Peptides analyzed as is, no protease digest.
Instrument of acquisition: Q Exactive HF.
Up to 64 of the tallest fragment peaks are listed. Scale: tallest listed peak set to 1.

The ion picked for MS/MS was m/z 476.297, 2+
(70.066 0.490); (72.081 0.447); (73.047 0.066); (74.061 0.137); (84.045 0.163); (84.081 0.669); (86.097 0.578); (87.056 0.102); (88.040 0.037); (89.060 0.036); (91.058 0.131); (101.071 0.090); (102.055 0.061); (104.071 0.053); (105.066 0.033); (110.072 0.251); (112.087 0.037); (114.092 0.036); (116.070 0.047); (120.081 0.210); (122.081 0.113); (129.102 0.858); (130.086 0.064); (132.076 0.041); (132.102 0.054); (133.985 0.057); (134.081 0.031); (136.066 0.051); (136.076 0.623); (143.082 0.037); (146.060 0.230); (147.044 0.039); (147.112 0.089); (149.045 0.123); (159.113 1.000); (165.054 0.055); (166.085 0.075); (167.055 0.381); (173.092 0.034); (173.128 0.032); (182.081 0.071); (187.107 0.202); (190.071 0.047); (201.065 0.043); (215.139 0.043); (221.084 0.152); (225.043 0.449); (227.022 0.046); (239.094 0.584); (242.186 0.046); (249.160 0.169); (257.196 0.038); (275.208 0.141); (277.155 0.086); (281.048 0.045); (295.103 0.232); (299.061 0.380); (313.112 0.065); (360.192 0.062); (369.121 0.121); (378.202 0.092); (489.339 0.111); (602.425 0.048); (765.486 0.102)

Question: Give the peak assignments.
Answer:
mz,ion
147.112,y1 +K
275.208,y2 +K
489.339,y4 +TL
602.425,y5 +I
765.486,y6 +Y
187.107,b2 +SV
129.102,y1-H2O
130.086,y1-NH3
257.196,y2-H2O
159.113,a2
360.192,internal-YIT-H2O
378.202,internal-YIT
72.081,immonium V
74.061,immonium T
84.081,immonium K-NH3
86.097,immonium L/I
136.076,immonium Y

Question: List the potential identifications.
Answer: SVYITLKK
P(correct): 98%
Could also be: -

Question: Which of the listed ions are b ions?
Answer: b2.

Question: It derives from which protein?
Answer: Signal recognition particle 14 kDa protein (SRP14, P37108), residues 25 to 32.

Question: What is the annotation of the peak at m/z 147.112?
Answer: m/z 147.112 = y1; the last residue (K), charge 1+.

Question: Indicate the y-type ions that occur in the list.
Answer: y1, y2, y4, y5 and y6.